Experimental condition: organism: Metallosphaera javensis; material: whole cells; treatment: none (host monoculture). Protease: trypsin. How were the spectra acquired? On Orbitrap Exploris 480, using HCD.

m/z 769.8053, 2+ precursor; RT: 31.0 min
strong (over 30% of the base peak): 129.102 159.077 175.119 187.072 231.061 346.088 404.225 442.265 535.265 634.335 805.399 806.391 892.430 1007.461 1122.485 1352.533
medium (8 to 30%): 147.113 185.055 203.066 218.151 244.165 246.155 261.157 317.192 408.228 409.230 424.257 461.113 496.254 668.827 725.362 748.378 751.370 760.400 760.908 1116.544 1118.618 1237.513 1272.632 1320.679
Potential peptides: {"DAN[+0.9840]DDDSGNVMSAAR": "secure"}
PTMs: deamidation on N3
Formula: C57H91N19O29S
Precursor mass error: +0.6 ppm
Bond coverage: 13 of 14
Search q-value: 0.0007
Ions assigned: 159.077 [a2], 175.119 [y1], 185.055 [DS-H2O internal], 187.072 [b2], 203.066 [DS internal], 231.061 [N[+0.9840]D internal], 246.155 [y2], 317.192 [y3], 346.088 [N[+0.9840]DD internal], 404.225 [y4], 461.113 [N[+0.9840]DDD internal], 535.265 [y5], 634.335 [y6], 748.378 [y7], 805.399 [y8], 892.430 [y9], 1007.461 [y10], 1122.485 [y11], 1237.513 [y12], 1352.533 [y13]